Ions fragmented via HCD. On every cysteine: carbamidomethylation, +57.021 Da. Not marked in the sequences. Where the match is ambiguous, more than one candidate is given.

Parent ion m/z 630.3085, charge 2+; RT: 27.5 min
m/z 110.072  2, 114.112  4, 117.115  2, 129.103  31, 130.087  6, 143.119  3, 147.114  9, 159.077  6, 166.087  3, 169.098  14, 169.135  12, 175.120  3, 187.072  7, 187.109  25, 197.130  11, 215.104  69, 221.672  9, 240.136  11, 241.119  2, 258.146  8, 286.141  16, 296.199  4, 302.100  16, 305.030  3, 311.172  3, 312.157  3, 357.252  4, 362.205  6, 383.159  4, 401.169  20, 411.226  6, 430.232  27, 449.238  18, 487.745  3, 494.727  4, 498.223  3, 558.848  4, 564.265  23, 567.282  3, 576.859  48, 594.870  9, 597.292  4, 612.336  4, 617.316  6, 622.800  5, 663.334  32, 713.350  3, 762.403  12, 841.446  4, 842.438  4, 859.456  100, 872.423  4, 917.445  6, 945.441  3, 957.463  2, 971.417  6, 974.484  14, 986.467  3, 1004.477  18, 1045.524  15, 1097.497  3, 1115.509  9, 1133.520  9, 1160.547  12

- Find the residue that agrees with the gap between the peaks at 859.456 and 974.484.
  A difference of 115.028 is observed; it matches aspartate (D), residue mass 115.027.

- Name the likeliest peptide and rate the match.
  {"VDADPVVDSSQK": "99%"}

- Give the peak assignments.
  129.103 is y1-H2O, 130.087 is y1-NH3, 147.114 is y1, 159.077 is internal-DA-CO, 169.135 is internal-PV-CO, 187.072 is internal-DA, 187.109 is a2, 197.130 is internal-PV, 215.104 is b2, 258.146 is a3, 286.141 is b3, 296.199 is internal-PVV, 302.100 is internal-DAD, 312.157 is internal-DPV, 362.205 is y3, 383.159 is b4-H2O, 401.169 is b4, 411.226 is internal-DPVV, 430.232 is y8++, 449.238 is y4, 487.745 is y9++, 498.223 is b5, 564.265 is y5, 597.292 is b6, 663.334 is y6, 762.403 is y7, 841.446 is y8-H2O, 842.438 is y8-NH3, 859.456 is y8, 957.463 is y9-NH3, 974.484 is y9, 1045.524 is y10, 1160.547 is y11

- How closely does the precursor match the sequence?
  Since the calculated m/z is 630.3093, the error works out to -1.3 ppm.

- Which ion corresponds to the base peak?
  The ion observed at m/z 859.456 is y8. It represents the last 8 residues (PVVDSSQK), charge 1+.

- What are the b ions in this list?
  b2, b3, b4, b5 and b6.